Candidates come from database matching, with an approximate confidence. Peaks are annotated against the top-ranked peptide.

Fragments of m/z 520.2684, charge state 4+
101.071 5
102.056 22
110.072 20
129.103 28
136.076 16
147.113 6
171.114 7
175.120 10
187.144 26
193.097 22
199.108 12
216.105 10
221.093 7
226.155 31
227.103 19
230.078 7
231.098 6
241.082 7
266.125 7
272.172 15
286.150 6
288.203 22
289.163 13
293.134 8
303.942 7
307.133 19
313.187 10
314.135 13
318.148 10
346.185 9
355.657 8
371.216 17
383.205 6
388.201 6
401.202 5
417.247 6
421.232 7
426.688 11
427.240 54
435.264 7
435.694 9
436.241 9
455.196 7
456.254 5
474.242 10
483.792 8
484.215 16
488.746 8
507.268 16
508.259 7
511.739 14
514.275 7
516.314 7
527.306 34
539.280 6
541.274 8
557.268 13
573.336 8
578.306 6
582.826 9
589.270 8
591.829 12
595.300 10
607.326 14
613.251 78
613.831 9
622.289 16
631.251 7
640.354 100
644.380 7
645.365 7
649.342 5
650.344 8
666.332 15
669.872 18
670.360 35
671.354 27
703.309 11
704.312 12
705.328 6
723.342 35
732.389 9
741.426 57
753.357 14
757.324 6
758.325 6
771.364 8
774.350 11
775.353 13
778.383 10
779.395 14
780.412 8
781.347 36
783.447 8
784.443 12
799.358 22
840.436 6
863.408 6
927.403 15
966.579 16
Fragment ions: 175.12 [y1] | 288.20 [y2] | 417.25 [y3] | 516.31 [y4] | 573.34 [y5] | 644.38 [y6] | 741.43 [y7] | 371.22 [y7²⁺] | 435.26 [y8²⁺] | 966.58 [y9] | 483.79 [y9²⁺] | 527.31 [y10²⁺] | 591.83 [y11²⁺] | 640.35 [y12²⁺] | 427.24 [y12³⁺] | 607.33 [y17³⁺] | 650.34 [y18³⁺] | 799.36 [b7] | 753.36 [b14²⁺] | 582.83 [y11-H2O²⁺] | 780.41 [y15-NH3²⁺] | 241.08 [b2-H2O] | 484.22 [b4-H2O] | 613.25 [b5-H2O] | 307.13 [b5-H2O²⁺] | 355.66 [b6-H2O²⁺] | 781.35 [b7-H2O] | 102.06 [a1] | 231.10 [a2] | 771.36 [a7] | 199.11 [internal EP-CO] | 226.16 [internal PK] | 227.10 [internal EP] | 286.15 [internal RE] | 313.19 [internal SPK] | 314.14 [internal PES] | 383.21 [internal REP] | 539.28 [internal PESPK]
Peptide candidates:
* EESREPAPESPKPAGVEIR, probability 99%
Formula: C88H144N26O32
Mass error: +0.2 ppm
Bonds covered: 14 of 18
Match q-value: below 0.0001
Source protein: Dihydropyrimidinase-like 3 (Dpysl3, E9PWE8)
Order not shown by the fragments: S3-A7
Probable second peptide in the scan: HQALQAEIAGHEPR (3+, m/z 519.60): 266.13 [b2] | 272.17 [y2] | 578.31 [b5] | 595.30 [y5] | 649.34 [b6] | 666.33 [y6] | 778.38 [b7]

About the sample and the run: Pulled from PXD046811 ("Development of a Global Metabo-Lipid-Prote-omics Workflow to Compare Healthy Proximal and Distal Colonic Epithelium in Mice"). The sample was obtained from Mus musculus. Recorded for this sample: genotype: wild type; health: healthy. Cleavage enzyme: trypsin. The fragmentation method was HCD, and the measurements were made on Q Exactive HF-X.